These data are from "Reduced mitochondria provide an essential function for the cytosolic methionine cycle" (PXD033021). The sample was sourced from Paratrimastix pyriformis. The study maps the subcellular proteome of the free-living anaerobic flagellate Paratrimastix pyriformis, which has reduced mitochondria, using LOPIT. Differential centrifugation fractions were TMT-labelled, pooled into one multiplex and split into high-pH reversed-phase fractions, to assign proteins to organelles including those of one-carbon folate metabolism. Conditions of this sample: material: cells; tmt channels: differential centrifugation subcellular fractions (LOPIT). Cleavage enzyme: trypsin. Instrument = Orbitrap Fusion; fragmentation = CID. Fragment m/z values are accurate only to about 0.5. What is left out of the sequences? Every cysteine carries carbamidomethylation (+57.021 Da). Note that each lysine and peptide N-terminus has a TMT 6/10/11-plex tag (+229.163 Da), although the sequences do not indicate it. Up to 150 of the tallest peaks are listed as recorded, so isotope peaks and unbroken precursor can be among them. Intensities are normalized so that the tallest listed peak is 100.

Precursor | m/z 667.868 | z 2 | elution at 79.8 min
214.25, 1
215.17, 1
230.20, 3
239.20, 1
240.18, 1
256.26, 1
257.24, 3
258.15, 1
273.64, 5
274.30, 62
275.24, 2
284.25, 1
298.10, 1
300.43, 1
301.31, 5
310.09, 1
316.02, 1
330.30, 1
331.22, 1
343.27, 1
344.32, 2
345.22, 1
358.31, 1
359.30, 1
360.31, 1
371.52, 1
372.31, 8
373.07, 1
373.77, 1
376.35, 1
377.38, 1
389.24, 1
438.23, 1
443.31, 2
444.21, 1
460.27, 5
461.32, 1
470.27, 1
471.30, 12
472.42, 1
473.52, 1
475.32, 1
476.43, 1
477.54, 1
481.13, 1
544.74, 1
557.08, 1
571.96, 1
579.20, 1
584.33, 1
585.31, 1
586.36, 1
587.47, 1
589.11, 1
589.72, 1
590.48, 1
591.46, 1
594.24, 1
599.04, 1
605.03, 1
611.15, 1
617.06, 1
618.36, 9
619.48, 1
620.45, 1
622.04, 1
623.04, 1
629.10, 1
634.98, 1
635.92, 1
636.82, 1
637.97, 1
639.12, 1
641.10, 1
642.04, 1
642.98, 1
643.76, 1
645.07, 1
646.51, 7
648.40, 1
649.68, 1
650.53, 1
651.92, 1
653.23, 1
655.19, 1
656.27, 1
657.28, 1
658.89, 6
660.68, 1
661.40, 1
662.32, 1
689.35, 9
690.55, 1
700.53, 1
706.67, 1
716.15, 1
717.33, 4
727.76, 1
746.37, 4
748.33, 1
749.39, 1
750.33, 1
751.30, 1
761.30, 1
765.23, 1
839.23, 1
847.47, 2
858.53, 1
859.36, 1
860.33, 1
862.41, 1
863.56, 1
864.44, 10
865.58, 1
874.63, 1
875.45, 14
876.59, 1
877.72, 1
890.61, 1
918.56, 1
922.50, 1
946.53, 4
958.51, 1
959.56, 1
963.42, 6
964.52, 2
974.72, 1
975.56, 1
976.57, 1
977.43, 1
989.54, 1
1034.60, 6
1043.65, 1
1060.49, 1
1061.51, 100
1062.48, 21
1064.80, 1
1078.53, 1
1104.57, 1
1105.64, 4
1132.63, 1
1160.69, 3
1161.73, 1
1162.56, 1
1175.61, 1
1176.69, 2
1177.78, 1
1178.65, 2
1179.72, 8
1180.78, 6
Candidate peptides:
- AAVFAGEADVR | firm, 99%
Mods: only the fixed ones
Molecular formula: C56[13C]4H96N15[15N]O18
Intensity explained: 76%
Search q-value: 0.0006
Protein: Narbonolide/10-deoxymethynolide synthase PikA1 (PAPYR_8948, A0ABQ8U9J5)
Organism: Paratrimastix pyriformis
Assigned peaks:
* 257.24 = y2-NH3
* 274.30 = y2
* 301.31 = b1
* 372.31 = b2
* 460.27 = y4
* 461.32 = y4 iso1
* 471.30 = b3
* 472.42 = b3 iso1
* 618.36 = b4
* 619.48 = b4 iso1
* 646.51 = y6
* 658.89 = p-H2O^2
* 689.35 = b5
* 717.33 = y7
* 746.37 = b6
* 864.44 = y8
* 865.58 = y8 iso1
* 875.45 = b7
* 876.59 = b7 iso1
* 963.42 = y9
* 964.52 = y9 iso1
* 1034.60 = y10
* 1061.51 = b9
* 1062.48 = b9 iso1
* 1160.69 = b10
* 1161.73 = b10 iso1